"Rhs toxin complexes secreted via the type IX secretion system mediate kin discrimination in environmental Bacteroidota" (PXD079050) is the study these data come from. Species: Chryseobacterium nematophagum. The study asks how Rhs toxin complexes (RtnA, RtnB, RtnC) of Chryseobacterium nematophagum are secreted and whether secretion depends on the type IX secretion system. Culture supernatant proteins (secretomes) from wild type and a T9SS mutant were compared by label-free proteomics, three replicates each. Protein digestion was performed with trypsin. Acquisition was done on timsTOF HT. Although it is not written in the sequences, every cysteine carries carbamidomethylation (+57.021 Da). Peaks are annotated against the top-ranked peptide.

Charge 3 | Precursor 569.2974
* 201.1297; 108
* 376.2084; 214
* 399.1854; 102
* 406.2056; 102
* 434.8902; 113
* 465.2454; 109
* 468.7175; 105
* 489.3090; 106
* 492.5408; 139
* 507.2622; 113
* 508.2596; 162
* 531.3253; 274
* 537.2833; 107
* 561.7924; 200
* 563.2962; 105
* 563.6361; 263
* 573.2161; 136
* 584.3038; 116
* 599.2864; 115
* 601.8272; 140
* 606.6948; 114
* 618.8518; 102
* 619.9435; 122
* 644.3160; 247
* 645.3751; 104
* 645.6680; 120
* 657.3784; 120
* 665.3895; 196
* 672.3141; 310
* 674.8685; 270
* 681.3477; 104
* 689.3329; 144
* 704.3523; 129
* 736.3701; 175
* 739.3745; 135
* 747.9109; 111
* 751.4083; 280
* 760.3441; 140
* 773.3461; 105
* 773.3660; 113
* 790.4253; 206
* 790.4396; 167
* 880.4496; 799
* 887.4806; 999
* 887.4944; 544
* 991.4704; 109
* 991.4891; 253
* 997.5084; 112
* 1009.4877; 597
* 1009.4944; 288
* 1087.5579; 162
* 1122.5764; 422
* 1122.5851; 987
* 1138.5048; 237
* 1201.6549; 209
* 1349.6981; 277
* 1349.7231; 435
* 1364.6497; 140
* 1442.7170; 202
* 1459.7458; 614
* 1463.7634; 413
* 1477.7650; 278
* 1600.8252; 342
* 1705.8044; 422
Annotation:
531.3253 → y4
751.4083 → y6 +GY
376.2084 → y6++
880.4496 → y7 +E
1009.4944 → y8 +E
1122.5764 → y9 +L
561.7924 → y9++
1349.6981 → y11 +NI
1477.7650 → y12 +Q
584.3038 → b5
991.4891 → y8-H2O
1459.7458 → y12-H2O
563.2962 → p-H2O+++
Call: DLQNILEEGYEVKR [very strong]
Precursor mass error: +1.2 ppm; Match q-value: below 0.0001; Order not fixed by the main ion series: D1-L2, N4-I5, G9-Y10, E11-R14